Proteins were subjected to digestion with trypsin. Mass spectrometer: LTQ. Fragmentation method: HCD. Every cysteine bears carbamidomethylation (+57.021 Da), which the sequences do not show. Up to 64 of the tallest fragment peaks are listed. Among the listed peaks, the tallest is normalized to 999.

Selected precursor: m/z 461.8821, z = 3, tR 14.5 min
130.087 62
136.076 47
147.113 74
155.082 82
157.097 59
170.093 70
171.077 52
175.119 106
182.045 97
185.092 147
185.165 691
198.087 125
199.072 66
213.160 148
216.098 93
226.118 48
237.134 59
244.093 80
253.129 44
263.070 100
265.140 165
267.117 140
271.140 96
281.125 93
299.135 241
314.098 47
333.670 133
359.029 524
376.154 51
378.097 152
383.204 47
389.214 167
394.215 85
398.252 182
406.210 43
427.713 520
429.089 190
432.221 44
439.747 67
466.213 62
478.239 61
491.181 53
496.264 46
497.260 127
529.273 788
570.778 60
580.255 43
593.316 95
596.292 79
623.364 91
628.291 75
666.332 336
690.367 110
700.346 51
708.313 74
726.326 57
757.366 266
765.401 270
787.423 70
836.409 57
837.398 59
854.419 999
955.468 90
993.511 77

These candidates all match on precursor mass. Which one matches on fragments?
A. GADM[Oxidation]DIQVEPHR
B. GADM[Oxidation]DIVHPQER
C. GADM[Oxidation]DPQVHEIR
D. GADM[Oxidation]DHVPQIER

B - GADM[Oxidation]DIVHPQER.

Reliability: secure
Ion assignments: [(175.119, "y_1"), (432.221, "y_3"), (529.273, "y_4"), (265.140, "y_4^2"), (666.332, "y_5"), (333.670, "y_5^2"), (765.401, "y_6"), (383.204, "y_6^2"), (439.747, "y_7^2"), (993.511, "y_8"), (497.260, "y_8^2"), (570.778, "y_9^2"), (628.291, "y_10^2"), (244.093, "b_3"), (596.292, "y_10-CH4SO^2"), (216.098, "a_3"), (376.154, "internal-M[Oxidation]DI"), (378.097, "internal-DM[Oxidation]D"), (491.181, "internal-DM[Oxidation]DI")]